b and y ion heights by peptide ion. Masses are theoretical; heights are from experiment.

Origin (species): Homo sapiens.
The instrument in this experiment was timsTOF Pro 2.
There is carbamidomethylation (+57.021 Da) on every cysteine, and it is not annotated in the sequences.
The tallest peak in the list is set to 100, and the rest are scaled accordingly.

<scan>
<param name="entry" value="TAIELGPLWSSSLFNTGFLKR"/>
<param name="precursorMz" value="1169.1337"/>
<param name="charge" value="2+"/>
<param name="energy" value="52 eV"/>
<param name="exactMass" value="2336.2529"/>
<mz_values>528.303 981.540 415.219 1542.806 563.366 1356.727</mz_values>
<intensity_values>100 95 75 64 55 27</intensity_values>
<assignment>"b5" "b9" "b4" "y13" "y4" "y12"</assignment>
</scan>

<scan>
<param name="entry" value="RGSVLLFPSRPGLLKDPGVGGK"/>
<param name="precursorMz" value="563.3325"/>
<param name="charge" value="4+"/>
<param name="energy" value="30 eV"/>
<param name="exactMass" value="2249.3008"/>
<mz_values>514.298 739.428 400.230 773.467 626.398 360.224 690.902 869.012 629.325 569.335 747.451 479.279 513.314 557.330 812.962 870.520 417.246 315.166 261.156 957.552 634.367 869.504 757.420</mz_values>
<intensity_values>100 97 65 65 57 56 55 44 42 41 40 38 36 33 29 29 24 23 22 19 17 17 9</intensity_values>
<assignment>"y6" "y15++" "b4" "b7" "b6" "y4" "y14++" "b16++" "y7" "y12++" "b14++" "b9++" "b5" "b10++" "y16++" "b8" "y5" "y7++" "y3" "b9" "b12++" "y17++" "y8"</assignment>
</scan>

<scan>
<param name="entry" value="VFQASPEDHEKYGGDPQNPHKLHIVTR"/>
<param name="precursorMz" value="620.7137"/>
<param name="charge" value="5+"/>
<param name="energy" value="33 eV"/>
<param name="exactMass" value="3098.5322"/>
<mz_values>375.203 502.312 550.838 607.859 834.950 625.378 738.462 806.439 720.415 1117.499 716.331 247.144 375.235 866.557 1214.712 1100.669</mz_values>
<intensity_values>100 94 92 74 56 54 53 51 50 50 46 44 37 35 33 32</intensity_values>
<assignment>"b3" "y8++" "y9++" "y10++" "y15++" "y5" "y6" "y14++" "y12++" "b20++" "b12++" "b2" "y3" "y7" "y10" "y9"</assignment>
</scan>

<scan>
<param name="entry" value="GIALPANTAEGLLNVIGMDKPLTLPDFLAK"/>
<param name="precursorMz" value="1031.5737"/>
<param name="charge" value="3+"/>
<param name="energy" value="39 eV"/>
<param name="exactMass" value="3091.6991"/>
<mz_values>355.234 1369.744 242.150 1114.651 1426.286 1547.879 478.302 1142.635 936.519 1228.677 1078.113 1357.773 993.061 637.367 738.414 1049.603 1108.600 938.494 523.324 452.287 1178.153 621.876 995.516 1285.699 1321.217 1461.804 773.421 690.382 1545.834</mz_values>
<intensity_values>100 91 68 39 37 28 27 26 26 26 23 19 16 14 14 14 14 13 13 12 12 12 11 11 10 10 5 5 5</intensity_values>
<assignment>"b4" "y26++" "b3" "y10" "y27++" "b16" "y4" "y21++" "y17++" "y23++" "y20++" "y12" "y18++" "b7" "b8" "y19++" "b12" "b10" "b6" "b5" "y22++" "y11++" "b11" "y24++" "y25++" "y28++" "y14++" "y6" "y14"</assignment>
</scan>